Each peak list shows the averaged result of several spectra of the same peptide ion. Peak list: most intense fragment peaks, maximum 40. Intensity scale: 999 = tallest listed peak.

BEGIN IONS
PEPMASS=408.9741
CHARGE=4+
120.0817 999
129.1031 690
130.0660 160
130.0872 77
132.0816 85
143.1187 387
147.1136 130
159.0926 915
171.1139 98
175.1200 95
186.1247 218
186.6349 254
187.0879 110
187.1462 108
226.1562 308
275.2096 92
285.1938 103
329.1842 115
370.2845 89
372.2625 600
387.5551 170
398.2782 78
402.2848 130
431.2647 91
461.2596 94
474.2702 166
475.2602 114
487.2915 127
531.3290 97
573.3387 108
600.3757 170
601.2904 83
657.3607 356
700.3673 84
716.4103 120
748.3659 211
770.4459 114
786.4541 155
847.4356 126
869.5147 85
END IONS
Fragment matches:
120.0817 → Imm-F
129.1031 → y1-H2O+
130.0872 → y1-NH3+
143.1187 → int(AV-CO)
147.1136 → y1+
159.0926 → Imm-W
171.1139 → int(AV)
186.1247 → int(GK)
186.6349 → y3++
187.0879 → b2-H2O+
226.1562 → int(PK)
275.2096 → y2+
372.2625 → y3+
487.2915 → y4+
600.3757 → y5+
748.3659 → b8+
786.4541 → y6+
847.4356 → b9+
Proposed peptide: FGKTEGGAVWLDPKK
Confidence: 99%
PTMs: none
Chemical formula: C76H117N19O21
Matched intensity: 68%
Bonds covered: 7 of 14
Protein: Tyrosine--tRNA ligase (tyrS, P0AGJ9)
Location: 236-250
Species: Escherichia coli
Order not fixed by the main ion series: F1-A8

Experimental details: The sample under study is from Escherichia coli. MS/MS fragmentation: HCD.